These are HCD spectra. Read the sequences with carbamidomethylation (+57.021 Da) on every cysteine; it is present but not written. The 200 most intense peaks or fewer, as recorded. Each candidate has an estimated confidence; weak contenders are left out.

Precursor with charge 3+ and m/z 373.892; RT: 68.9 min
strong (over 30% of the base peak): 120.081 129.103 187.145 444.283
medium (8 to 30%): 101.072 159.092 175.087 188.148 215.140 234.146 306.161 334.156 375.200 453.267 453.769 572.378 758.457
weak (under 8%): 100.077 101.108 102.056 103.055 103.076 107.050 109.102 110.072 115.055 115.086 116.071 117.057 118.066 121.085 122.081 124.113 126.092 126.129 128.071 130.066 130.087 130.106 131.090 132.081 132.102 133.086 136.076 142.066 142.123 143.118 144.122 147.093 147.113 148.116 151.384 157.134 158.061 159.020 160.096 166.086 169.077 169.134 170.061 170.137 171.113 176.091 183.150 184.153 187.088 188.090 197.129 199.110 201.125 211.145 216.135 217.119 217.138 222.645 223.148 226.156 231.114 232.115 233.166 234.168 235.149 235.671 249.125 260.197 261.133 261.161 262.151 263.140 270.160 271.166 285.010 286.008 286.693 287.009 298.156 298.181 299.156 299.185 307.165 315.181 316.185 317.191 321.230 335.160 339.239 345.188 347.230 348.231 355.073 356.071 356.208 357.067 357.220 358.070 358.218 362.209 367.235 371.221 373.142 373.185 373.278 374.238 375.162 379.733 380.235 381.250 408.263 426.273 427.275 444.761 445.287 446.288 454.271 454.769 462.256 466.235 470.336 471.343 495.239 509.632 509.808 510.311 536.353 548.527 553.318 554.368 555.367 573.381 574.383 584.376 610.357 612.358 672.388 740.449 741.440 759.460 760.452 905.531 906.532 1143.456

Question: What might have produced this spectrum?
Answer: TLFWKPLSK - 0.99

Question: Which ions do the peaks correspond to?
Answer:
m/z 187.145: a2+
m/z 120.081: F immonium
m/z 444.283: y4+
m/z 129.103: y1-H2O+
m/z 572.378: y5+
m/z 453.267: y7++
m/z 234.146: y2+
m/z 159.092: W immonium
m/z 306.161: FW-CO internal
m/z 215.140: b2+
m/z 758.457: y6+
m/z 453.769: y7++ 13C
m/z 188.148: a2+ 13C
m/z 334.156: FW internal
m/z 379.733: y6++
m/z 445.287: y4+ 13C
m/z 573.381: y5+ 13C
m/z 147.113: y1+
m/z 233.166: LF-CO internal
m/z 130.087: y1-NH3+
m/z 554.368: y5-H2O+
m/z 759.460: y6+ 13C
m/z 121.085: F immonium 13C
m/z 183.150: PL-CO internal
m/z 211.145: PL internal
m/z 426.273: y4-H2O+
m/z 216.135: y2-H2O+
m/z 347.230: y3+
m/z 315.181: WK internal
m/z 222.645: y4++
m/z 380.235: y6++ 13C
m/z 307.165: FW-CO internal 13C
m/z 339.239: KPL internal
m/z 454.271: y7++ 13C2
m/z 555.367: y5-H2O+ 13C
m/z 335.160: FW internal 13C
m/z 261.161: LF internal
m/z 509.808: y8++
m/z 235.149: y2+ 13C
m/z 197.129: b2-H2O+
m/z 130.106: y1-H2O+ 13C
m/z 160.096: W immonium 13C
m/z 362.209: b3+
m/z 427.275: y4-H2O+ 13C
m/z 234.168: LF-CO internal 13C
m/z 226.156: KP internal
m/z 905.531: y7+
m/z 510.311: y8++ 13C
m/z 740.449: y6-H2O+
m/z 574.383: y5+ 13C2
m/z 906.532: y7+ 13C
m/z 446.288: y4+ 13C2
m/z 201.125: LS internal
m/z 101.108: K immonium
m/z 223.148: y4++ 13C
m/z 217.138: y2-H2O+ 13C
m/z 148.116: y1+ 13C
m/z 348.231: y3+ 13C
m/z 454.769: y7++ 13C3
m/z 286.693: y5++
m/z 131.090: y1-NH3+ 13C
m/z 371.221: y6-NH3++
m/z 217.119: y2-NH3+
m/z 184.153: PL-CO internal 13C